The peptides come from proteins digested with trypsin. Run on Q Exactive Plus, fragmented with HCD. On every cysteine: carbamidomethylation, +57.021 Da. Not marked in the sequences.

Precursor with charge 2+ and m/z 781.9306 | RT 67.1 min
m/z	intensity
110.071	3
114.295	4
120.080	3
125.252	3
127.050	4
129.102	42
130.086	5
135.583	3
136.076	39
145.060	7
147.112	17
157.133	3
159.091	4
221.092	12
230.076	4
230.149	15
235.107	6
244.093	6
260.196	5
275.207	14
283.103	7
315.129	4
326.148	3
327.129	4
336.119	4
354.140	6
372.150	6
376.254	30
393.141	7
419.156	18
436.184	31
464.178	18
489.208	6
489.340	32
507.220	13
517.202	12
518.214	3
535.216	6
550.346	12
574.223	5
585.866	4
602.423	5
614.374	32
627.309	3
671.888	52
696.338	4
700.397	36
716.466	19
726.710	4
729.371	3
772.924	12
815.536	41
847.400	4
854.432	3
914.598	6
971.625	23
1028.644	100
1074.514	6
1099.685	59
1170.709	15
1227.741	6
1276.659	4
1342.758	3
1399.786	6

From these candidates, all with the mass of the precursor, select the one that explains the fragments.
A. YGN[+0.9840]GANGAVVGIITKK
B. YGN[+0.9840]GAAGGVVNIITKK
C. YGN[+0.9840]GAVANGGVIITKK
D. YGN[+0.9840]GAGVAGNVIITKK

The answer is B.

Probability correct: 0.99
Explained peaks: 129.102 -> y1-H2O, 130.086 -> y1-NH3, 136.076 -> Y immonium, 147.112 -> y1, 221.092 -> b2, 230.076 -> internal GN[+0.9840]G, 230.149 -> internal TK, 244.093 -> internal N[+0.9840]GA, 275.207 -> y2, 315.129 -> internal N[+0.9840]GAA, 336.119 -> b3, 376.254 -> y3, 393.141 -> b4, 436.184 -> a5, 464.178 -> b5, 489.340 -> y4, 507.220 -> a6, 517.202 -> b6-H2O, 535.216 -> b6, 550.346 -> y11++, 574.223 -> b7-H2O, 585.866 -> y12++, 602.423 -> y5, 614.374 -> y13++, 671.888 -> y14++, 700.397 -> y15++, 716.466 -> y6, 772.924 -> parent-H2O++, 815.536 -> y7, 847.400 -> b10, 914.598 -> y8, 971.625 -> y9, 1028.644 -> y10, 1074.514 -> b12, 1099.685 -> y11, 1170.709 -> y12, 1227.741 -> y13, 1342.758 -> y14, 1399.786 -> y15